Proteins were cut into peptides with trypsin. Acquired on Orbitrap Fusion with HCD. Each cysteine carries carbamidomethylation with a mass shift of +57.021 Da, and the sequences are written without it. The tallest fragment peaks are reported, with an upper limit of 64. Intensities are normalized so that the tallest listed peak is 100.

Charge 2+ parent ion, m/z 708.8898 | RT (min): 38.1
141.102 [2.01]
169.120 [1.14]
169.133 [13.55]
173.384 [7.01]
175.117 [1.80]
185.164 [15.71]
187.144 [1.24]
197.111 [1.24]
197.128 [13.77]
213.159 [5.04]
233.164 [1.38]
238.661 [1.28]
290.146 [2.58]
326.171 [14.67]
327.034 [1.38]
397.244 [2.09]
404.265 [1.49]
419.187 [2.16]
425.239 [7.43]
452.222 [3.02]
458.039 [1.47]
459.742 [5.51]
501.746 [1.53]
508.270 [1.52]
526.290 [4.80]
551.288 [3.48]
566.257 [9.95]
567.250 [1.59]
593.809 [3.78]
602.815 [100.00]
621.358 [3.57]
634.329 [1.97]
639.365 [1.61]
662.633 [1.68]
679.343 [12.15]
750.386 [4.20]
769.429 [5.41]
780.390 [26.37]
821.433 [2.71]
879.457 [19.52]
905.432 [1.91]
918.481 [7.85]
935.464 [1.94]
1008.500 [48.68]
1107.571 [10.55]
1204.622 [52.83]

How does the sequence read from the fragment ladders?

Precursor at m/z 708.8898 and 2+, hence neutral mass 1415.765 Da.

y ladder, starting at 19.018 for water plus a proton, read from the C-terminus:
y1 175.117: +156.099 = R
y2 290.146: +115.029 = D
y3 419.187: +129.041 = E
y4 566.257: +147.070 = F
y5 679.343: +113.086 = L/I
y6 780.390: +101.047 = T
y7 879.457: +99.067 = V
y8 1008.500: +129.043 = E
y9 1107.571: +99.071 = V
y10 1204.622: +97.051 = P
From the end of the y ladder to the whole peptide (MH+): 212.15 = possibly L/I + V (order not shown)

The steps fix (212.15 Da)PVEVTLFEDR, where a mass stands for residues that they leave open. Read L as L or I.

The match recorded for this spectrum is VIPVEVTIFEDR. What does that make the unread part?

- VI: calculated 212.152, observed 212.15
Peptide mass: 1415.766 Da (calculated).

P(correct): 0.99
Fragment ions: 169.133 (PV-CO internal) | 175.117 (y1) | 185.164 (a2) | 197.128 (PV internal) | 213.159 (b2) | 290.146 (y2) | 326.171 (PVE internal) | 419.187 (y3) | 425.239 (PVEV internal) | 526.290 (PVEVT internal) | 566.257 (y4) | 593.809 (y10-H2O++) | 602.815 (y10++) | 679.343 (y5) | 780.390 (y6) | 879.457 (y7) | 1008.500 (y8) | 1107.571 (y9) | 1204.622 (y10)